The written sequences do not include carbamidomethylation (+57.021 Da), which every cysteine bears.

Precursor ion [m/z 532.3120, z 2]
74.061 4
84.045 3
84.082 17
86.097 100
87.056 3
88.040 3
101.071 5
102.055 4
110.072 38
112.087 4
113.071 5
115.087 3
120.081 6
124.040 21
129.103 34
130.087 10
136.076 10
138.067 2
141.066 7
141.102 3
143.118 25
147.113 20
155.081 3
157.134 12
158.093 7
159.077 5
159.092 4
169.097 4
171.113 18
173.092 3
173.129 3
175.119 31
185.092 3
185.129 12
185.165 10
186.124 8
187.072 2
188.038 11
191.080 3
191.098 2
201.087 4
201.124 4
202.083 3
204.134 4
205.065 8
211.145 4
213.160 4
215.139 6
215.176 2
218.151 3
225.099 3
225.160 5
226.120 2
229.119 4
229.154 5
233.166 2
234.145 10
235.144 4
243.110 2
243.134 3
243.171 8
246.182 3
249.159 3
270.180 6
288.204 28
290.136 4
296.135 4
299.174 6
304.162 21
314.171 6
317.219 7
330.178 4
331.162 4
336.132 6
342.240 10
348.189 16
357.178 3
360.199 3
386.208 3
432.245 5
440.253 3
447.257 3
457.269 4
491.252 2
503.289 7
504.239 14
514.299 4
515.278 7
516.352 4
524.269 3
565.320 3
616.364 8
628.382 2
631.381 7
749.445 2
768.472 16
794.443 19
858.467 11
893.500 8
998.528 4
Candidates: {"GLVYDALGKK": "very strong, 98%"}
Modifications: none
Calculated monoisotopic mass: 1062.6073 Da
Precursor mass error: +2.0 ppm
Explained intensity: 35%
Bonds covered: 5 of 9
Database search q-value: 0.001
Residues the ladder does not order: G1-L2, A6-K9
Fragment matches: 147.11 y1, 516.35 y5, 631.38 y6, 794.44 y7, 893.50 y8, 447.26 y8(2+), 171.11 b2, 270.18 b3, 129.10 y1-18, 130.09 y1-17, 143.12 a2, 357.18 int(DALG), 491.25 int(LVYD), 84.08 imm. K-17, 86.10 imm. L/I, 88.04 imm. D, 136.08 imm. Y

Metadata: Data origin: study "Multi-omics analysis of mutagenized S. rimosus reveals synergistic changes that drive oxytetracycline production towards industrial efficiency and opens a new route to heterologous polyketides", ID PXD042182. Sample organism: Streptomyces rimosus subsp. rimosus. The sample: material: cells. Proteins were cut into peptides with trypsin. Note that the instrument was Q Exactive HF. Multiply charged fragments may be listed at their singly charged m/z, since the data were charge-deconvoluted.